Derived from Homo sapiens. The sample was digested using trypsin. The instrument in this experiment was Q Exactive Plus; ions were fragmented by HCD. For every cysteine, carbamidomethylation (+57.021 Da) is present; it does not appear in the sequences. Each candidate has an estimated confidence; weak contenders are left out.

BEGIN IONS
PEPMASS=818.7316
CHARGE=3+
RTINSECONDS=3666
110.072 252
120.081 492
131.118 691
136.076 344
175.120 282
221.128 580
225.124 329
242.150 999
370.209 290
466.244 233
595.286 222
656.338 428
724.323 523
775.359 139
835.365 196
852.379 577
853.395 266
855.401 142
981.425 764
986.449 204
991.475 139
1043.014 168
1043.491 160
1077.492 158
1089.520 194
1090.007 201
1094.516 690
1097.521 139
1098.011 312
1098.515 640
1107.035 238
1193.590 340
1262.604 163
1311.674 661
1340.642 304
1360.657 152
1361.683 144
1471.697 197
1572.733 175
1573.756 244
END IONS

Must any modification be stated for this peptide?
Reportable modification: yes; deamidation on N6.

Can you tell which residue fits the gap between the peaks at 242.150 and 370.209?
Subtraction gives 128.059, which matches the residue mass of glutamine (Q) (128.059).

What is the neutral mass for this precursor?
2453.173 Da, which is the difference m/z − 1.00728 multiplied by 3.

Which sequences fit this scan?
1. LQQLFN[+0.9840]HTMFVLEQEEYQR (confidence 0.95)

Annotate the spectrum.
imm(H): 110.072
imm(F): 120.081
imm(Y): 136.076
y1: 175.120
b2-17: 225.124
b2: 242.150
b3: 370.209
y3: 466.244
y4: 595.286
y5: 724.323
y6-17: 835.365
y6: 852.379
y13^2+: 855.401
y7: 981.425
y15^2+: 986.449
y8-17: 1077.492
y8: 1094.516
b9-17: 1097.521
y17-18^2+: 1098.011
y17-17^2+: 1098.515
y17^2+: 1107.035
y9: 1193.590
y10: 1340.642
b11: 1360.657
y11: 1471.697
y12: 1572.733

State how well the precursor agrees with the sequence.
That is an error of +1.8 ppm, since the calculated m/z is 818.7301.